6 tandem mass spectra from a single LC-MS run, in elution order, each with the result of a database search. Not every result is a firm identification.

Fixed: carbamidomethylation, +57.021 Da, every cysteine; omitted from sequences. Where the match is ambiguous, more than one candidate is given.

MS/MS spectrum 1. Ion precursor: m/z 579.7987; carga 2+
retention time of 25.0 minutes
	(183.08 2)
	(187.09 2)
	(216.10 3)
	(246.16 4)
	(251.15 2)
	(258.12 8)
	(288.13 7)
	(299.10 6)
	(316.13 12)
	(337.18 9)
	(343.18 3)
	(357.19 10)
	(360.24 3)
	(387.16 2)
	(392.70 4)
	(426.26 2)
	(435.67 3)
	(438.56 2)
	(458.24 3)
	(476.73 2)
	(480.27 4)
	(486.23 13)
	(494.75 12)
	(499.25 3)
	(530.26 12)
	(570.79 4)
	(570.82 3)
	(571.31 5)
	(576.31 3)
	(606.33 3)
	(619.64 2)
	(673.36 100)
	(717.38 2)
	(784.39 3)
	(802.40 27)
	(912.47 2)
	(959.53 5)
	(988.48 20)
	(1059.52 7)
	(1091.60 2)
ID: VAWEPSEGKR
Confidence: 99%
Assigned peaks:
258.12: AW internal
288.13: WE-CO internal
316.13: WE internal
337.18: y6++
357.19: b3
360.24: y3
387.16: AWE internal
392.70: y7-H2O++
458.24: a4
486.23: b4
494.75: y8++
499.25: PSEGK internal
530.26: y9++
570.79: precursor-H2O++
576.31: y5
673.36: y6
784.39: y7-H2O
802.40: y7
988.48: y8
1059.52: y9

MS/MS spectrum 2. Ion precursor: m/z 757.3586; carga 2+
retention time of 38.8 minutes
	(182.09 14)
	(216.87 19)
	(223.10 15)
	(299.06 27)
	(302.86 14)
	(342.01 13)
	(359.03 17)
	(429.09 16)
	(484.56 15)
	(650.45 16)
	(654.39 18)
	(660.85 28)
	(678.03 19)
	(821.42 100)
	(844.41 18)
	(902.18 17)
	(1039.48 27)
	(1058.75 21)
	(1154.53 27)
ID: GVGFNSMPYADVTR
Confidence: 60%
Assigned peaks:
821.42: y7
1039.48: y9

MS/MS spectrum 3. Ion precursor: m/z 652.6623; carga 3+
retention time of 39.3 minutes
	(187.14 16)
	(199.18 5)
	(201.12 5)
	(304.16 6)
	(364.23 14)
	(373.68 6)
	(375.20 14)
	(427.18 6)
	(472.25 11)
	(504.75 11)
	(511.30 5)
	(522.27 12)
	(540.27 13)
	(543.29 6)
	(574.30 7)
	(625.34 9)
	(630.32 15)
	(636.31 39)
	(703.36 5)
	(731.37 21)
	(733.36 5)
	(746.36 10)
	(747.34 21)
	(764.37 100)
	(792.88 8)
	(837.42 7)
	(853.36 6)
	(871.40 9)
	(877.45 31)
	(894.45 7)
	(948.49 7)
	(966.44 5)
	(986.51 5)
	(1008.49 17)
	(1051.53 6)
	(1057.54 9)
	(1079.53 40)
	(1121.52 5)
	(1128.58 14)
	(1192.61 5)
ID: ILHFGGPDGNAIQNFAER
Confidence: 99%
Assigned peaks:
199.18: a2
304.16: y2
364.23: b3
373.68: y6-H2O++
375.20: y3
504.75: b10++
511.30: b4
522.27: y4
540.27: b11++
625.34: b6
636.31: y5
746.36: y6-H2O
747.34: y6-NH3
764.37: y6
837.42: b8
877.45: y7
894.45: b9
948.49: y8
1008.49: b10
1051.53: a11
1079.53: b11
1192.61: b12
Apparently also in the isolation window: YGLPYHAALAAVTSAPAER (3+, m/z 653.34): y4 472.25, y5 543.29, y6 630.32, y7 731.37, b9 986.51, b10 1057.54, b11 1128.58

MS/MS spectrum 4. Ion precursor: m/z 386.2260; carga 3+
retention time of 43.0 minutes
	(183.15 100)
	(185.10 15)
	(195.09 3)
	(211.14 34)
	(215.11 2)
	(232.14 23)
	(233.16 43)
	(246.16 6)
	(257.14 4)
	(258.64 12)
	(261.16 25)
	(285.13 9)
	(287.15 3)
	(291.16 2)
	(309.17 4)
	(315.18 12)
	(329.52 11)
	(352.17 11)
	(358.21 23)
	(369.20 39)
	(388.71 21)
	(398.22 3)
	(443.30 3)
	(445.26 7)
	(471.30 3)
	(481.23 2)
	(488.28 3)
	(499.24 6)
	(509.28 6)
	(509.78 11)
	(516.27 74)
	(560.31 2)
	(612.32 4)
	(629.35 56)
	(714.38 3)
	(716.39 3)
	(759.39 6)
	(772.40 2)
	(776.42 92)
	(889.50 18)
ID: GIPIFLFHGR
Confidence: 99%
Assigned peaks:
183.15: IP-CO internal
185.10: y3++
195.09: HG internal
211.14: IP internal
215.11: y2-NH3
232.14: y2
233.16: IF-CO internal
257.14: FH-CO internal
258.64: y4++
261.16: IF internal
285.13: FH internal
315.18: y5++
329.52: y8+++
352.17: y3-NH3
358.21: PIF internal
369.20: y3
388.71: y6++
398.22: LFH internal
445.26: y7++
471.30: IPIF internal
499.24: y4-NH3
516.27: y4
612.32: y5-NH3
629.35: y5
759.39: y6-NH3
776.42: y6
889.50: y7

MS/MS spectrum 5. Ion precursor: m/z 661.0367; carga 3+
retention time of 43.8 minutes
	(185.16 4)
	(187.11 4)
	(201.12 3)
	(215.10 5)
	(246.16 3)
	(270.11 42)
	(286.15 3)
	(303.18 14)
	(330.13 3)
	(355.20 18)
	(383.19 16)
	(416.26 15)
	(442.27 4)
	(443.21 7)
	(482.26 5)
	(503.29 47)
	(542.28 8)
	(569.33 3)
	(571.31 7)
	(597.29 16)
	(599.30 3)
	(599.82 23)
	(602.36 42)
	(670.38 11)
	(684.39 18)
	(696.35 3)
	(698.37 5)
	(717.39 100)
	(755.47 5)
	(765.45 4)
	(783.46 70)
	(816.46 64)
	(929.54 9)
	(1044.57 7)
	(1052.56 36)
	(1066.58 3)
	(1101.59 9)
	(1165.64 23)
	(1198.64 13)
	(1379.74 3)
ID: IKAEELVPGDIVDVSIGAR
Confidence: 99%
Assigned peaks:
187.11: VS internal
201.12: SI internal
215.10: VD internal
246.16: y2
270.11: PGD internal
286.15: y3-NH3
303.18: y3
330.13: AEE internal
383.19: PGDI internal
416.26: y4
442.27: b4
443.21: AEEL internal
482.26: PGDIV internal
503.29: y5
571.31: b5
597.29: PGDIVD internal
599.82: y12++
602.36: y6
684.39: b6
717.39: y7
755.47: a7
765.45: b7-H2O
783.46: b7
816.46: y8
929.54: y9
1044.57: y10
1052.56: b10
1101.59: y11
1165.64: b11
1198.64: y12
1379.74: b13

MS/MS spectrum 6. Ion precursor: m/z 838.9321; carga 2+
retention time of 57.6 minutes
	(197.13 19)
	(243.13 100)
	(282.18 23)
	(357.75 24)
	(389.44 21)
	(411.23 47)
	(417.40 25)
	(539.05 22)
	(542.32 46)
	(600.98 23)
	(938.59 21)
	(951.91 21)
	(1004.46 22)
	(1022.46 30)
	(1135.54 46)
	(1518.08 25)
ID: IGFGECTGTVLPALEL
Confidence: 60%
Assigned peaks:
243.13: y2-H2O
282.18: LPA internal
411.23: PALE internal
542.32: y5
1004.46: b10-H2O
1022.46: b10
1135.54: b11

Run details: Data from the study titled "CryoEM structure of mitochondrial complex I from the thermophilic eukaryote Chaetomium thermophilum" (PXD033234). The sample analysed here came from Thermochaetoides thermophila. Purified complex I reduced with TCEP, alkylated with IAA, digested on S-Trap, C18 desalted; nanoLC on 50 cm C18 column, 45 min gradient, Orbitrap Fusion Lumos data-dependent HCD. Experimental condition: material: purified mitochondrial complex I. Protease: trypsin. The instrument in this experiment was Orbitrap Fusion Lumos; ions were fragmented by HCD.